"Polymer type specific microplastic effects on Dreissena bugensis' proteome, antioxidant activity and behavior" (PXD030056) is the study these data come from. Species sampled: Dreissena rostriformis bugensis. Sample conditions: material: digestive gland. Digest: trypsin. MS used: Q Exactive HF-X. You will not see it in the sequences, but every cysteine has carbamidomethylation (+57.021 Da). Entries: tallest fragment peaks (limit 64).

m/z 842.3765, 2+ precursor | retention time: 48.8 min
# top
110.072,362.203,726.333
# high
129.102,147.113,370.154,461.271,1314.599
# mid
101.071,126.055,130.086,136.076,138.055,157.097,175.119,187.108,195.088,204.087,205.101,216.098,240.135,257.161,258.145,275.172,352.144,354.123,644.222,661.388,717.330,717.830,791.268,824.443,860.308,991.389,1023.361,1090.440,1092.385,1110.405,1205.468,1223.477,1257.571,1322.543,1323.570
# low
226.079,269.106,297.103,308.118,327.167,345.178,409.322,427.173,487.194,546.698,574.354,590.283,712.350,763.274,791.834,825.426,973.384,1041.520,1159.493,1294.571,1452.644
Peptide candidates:
  TMHGGCSEYSIVSQK	99%
PTMs: only the fixed ones
Chemical formula: C69H110N20O25S2
Calculated monoisotopic mass: 1682.7392 Da
Bonds covered: 11 of 14
Precursor neutral mass: 1682.738 Da
Stretches of unproven order: T1-M2, G5-C6, S7-E8
Annotation: 101.071 [immonium Q] | 110.072 [immonium H] | 129.102 [y1-18] | 130.086 [y1-17] | 136.076 [immonium Y] | 147.113 [y1] | 187.108 [internal-VS] | 195.088 [internal-HG] | 205.101 [a2] | 216.098 [internal-SQ] | 257.161 [y2-18] | 258.145 [y2-17] | 269.106 [internal-MH] | 275.172 [y2] | 345.178 [y3-17] | 352.144 [b3-18] | 362.203 [y3] | 370.154 [b3] | 427.173 [b4] | 461.271 [y4] | 546.698 [b10-18(2+)] | 574.354 [y5] | 644.222 [b6] | 661.388 [y6] | 717.330 [y13-18(2+)] | 717.830 [y13-17(2+)] | 726.333 [y13(2+)] | 824.443 [y7] | 860.308 [b8] | 1023.361 [b9] | 1092.385 [b10-18] | 1110.405 [b10] | 1205.468 [b11-18] | 1223.477 [b11] | 1257.571 [y11] | 1314.599 [y12] | 1322.543 [b12]